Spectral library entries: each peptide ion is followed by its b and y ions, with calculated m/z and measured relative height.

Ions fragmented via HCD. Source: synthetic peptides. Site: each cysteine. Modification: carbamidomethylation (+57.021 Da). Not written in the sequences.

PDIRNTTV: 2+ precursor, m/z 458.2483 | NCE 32
118.086=270 = y1
213.087=410 = b2
219.134=240 = y2
298.661=90 = b5++
349.185=420 = b6++
399.709=150 = b7++
482.272=80 = b4
590.326=210 = y5
596.315=170 = b5
697.363=320 = b6
703.410=659 = y6
798.410=170 = b7
818.437=999 = y7

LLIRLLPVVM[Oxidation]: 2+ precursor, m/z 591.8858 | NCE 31
166.053=999 = y1
227.175=50 = b2
265.122=819 = y2
361.768=50 = b6++
410.294=180 = b7++
459.829=30 = b8++
461.243=509 = y4
496.361=70 = b4
574.327=30 = y5
609.445=80 = b5
722.529=649 = b6
918.650=759 = b8
956.596=40 = y8
1017.718=629 = b9

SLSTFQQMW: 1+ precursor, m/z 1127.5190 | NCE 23
205.097=30 = y1
336.138=30 = y2
389.203=30 = b4
464.196=190 = y3
536.271=90 = b5
592.255=340 = y4
664.330=250 = b6
739.323=150 = y5
792.389=599 = b7
840.371=100 = y6
923.429=999 = b8
927.403=170 = y7

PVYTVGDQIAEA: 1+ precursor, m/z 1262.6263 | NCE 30
197.128=759 = b2
360.192=679 = b3
461.239=999 = b4
560.308=210 = b5
732.356=589 = b7
860.415=509 = b8
973.499=330 = b9

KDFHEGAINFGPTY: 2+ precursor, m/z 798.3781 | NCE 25
182.081=70 = y1
244.129=100 = b2
283.129=180 = y2
380.182=999 = y3
437.203=619 = y4
506.746=100 = b9++
528.257=220 = b4
580.280=80 = b10++
584.271=320 = y5
608.791=320 = b11++
657.299=460 = b5
676.817=60 = y12++
698.314=270 = y6
707.841=769 = b13++
714.321=90 = b6
785.358=230 = b7
811.398=120 = y7
898.442=559 = b8
1012.485=390 = b9
1159.553=629 = b10
1216.575=719 = b11